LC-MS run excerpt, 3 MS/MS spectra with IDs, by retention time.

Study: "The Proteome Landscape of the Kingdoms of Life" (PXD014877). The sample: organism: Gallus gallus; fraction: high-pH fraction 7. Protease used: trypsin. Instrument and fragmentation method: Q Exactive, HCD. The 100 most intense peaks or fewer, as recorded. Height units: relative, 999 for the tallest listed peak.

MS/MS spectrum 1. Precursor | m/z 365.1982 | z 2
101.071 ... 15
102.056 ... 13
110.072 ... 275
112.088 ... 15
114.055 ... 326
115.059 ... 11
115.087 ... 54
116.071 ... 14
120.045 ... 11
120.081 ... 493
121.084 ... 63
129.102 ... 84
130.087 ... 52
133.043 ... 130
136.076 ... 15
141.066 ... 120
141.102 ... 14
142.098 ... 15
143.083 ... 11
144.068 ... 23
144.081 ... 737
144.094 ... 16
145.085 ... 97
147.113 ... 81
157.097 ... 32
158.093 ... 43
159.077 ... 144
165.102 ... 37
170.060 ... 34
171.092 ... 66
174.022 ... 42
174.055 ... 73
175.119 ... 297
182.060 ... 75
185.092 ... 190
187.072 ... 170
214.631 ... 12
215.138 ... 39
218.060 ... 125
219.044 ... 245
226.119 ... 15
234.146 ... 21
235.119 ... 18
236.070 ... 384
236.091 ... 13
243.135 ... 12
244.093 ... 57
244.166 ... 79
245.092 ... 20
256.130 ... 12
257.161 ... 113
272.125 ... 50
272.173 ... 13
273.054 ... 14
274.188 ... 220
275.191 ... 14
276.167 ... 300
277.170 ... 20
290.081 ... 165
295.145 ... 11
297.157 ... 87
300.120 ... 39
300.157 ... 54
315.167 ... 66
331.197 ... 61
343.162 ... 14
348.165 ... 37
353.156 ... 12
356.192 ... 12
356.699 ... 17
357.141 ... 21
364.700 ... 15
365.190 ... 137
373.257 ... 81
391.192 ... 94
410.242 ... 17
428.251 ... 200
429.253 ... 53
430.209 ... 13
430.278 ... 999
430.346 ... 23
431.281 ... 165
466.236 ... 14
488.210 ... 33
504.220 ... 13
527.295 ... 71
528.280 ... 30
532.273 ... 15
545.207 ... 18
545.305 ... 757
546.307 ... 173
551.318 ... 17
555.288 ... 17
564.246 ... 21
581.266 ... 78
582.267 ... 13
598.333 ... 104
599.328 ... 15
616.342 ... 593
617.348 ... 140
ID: [+42.0106]-AADGVVR
Posterior probability: 0.99
Modified residues: acetylation on the N-terminus
Molecular formula: C30H52N10O11
Calculated monoisotopic mass: 728.3817 Da
Share of listed intensity explained: 48%
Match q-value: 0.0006
Annotated peaks: 112.088 (imm(R-NH3)) | 114.055 (b1) | 115.059 (b1+i) | 157.097 (a2) | 158.093 (y1-NH3) | 159.077 (internal AD-CO) | 175.119 (y1) | 185.092 (b2) | 187.072 (internal AD) | 244.093 (internal ADG) | 257.161 (y2-NH3) | 272.125 (a3) | 274.188 (y2) | 275.191 (y2+i) | 300.120 (b3) | 343.162 (internal ADGV) | 356.192 (prec-H2O^2) | 357.141 (b4) | 373.257 (y3) | 430.278 (y4) | 431.281 (y4+i) | 527.295 (y5-H2O) | 528.280 (y5-NH3) | 545.305 (y5) | 546.307 (y5+i) | 598.333 (y6-H2O) | 616.342 (y6) | 617.348 (y6+i)

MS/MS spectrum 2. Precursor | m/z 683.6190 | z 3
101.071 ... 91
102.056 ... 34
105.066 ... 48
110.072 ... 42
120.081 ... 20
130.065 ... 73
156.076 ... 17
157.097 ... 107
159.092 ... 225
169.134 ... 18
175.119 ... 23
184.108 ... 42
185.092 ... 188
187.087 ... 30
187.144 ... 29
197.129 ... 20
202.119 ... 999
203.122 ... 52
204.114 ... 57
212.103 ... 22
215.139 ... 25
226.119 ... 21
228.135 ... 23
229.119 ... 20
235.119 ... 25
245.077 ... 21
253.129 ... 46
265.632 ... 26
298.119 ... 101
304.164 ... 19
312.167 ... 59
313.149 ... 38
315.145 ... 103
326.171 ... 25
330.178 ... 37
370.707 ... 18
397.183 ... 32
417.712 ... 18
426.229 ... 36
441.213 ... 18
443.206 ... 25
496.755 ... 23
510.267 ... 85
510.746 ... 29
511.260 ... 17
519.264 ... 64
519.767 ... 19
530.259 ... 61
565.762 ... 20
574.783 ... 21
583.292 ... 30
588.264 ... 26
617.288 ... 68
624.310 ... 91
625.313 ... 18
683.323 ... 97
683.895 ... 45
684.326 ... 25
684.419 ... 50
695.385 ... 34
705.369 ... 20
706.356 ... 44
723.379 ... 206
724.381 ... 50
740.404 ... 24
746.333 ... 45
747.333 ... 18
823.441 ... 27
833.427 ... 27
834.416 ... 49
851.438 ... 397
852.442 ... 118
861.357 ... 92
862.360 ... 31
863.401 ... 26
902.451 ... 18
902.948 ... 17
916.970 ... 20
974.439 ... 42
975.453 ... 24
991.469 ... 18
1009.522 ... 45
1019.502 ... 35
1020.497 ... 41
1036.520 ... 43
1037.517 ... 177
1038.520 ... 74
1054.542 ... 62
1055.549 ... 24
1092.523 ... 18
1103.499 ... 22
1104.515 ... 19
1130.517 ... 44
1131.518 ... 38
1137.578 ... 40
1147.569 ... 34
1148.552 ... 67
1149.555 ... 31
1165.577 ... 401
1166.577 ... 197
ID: DNEEDETLELDESPEER
Posterior probability: 0.90
Modified residues: none
Molecular formula: C81H125N21O41
Calculated monoisotopic mass: 2047.8342 Da
Share of listed intensity explained: 7%
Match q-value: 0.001
Annotated peaks: 102.056 (imm(E)) | 175.119 (y1) | 265.632 (y4^2) | 304.164 (y2) | 530.259 (y4) | 617.288 (y5) | 746.333 (y6) | 747.333 (y6+i) | 861.357 (y7) | 862.360 (y7+i) | 974.439 (y8) | 1103.499 (y9)

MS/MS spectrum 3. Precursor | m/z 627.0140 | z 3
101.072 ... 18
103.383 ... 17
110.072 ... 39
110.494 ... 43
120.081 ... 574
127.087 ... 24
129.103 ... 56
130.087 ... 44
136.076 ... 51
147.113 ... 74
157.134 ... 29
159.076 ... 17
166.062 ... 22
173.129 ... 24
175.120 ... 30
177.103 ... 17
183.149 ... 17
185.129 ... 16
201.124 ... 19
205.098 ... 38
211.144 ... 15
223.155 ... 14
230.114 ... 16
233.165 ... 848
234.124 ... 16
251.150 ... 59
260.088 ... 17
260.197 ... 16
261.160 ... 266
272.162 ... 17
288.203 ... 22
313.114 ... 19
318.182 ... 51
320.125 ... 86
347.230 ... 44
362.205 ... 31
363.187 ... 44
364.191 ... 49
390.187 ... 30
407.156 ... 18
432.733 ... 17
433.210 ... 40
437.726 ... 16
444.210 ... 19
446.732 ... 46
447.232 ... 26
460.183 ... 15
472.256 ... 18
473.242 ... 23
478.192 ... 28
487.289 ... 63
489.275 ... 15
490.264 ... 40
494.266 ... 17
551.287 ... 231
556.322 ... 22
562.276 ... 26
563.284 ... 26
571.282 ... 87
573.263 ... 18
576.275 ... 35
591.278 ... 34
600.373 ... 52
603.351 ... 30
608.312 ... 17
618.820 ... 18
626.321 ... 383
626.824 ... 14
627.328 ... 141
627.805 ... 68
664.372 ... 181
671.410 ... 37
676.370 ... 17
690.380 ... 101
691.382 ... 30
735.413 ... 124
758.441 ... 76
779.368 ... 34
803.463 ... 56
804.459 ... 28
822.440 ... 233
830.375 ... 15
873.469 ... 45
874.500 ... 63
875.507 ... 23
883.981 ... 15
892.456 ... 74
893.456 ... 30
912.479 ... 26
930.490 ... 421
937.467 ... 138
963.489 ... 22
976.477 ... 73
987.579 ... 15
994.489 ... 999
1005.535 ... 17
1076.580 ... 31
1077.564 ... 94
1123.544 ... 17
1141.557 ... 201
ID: LPLTHNSEIALSIQTNK
Posterior probability: 0.90
Modified residues: none
Molecular formula: C82H139N23O27
Calculated monoisotopic mass: 1878.0211 Da
Share of listed intensity explained: 16%
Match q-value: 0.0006
Annotated peaks: 101.072 (imm(Q)) | 110.072 (imm(H)) | 129.103 (y1-H2O) | 130.087 (y1-NH3) | 147.113 (y1) | 183.149 (a2) | 211.144 (b2) | 261.160 (y2) | 362.205 (y3) | 437.726 (b8-H2O^2) | 446.732 (b8^2) | 447.232 (b8^2+i) | 472.256 (y4-H2O) | 473.242 (y4-NH3) | 490.264 (y4) | 494.266 (b9-H2O^2) | 603.351 (y5) | 690.380 (y6) | 691.382 (y6+i) | 803.463 (y7) | 874.500 (y8) | 875.507 (y8+i) | 892.456 (b8) | 893.456 (b8+i) | 987.579 (y9) | 1005.535 (b9) | 1076.580 (b10)
Probable second peptide in the scan: LFGDSALGM[+15.9949]SIK (2+), giving 260.197 (y2) | 318.182 (b3) | 347.230 (y3) | 433.210 (b4) | 551.287 (y5) | 591.278 (b6) | 664.372 (y6) | 735.413 (y7) | 822.440 (y8) | 937.467 (y9) | 994.489 (y10) | 1141.557 (y11)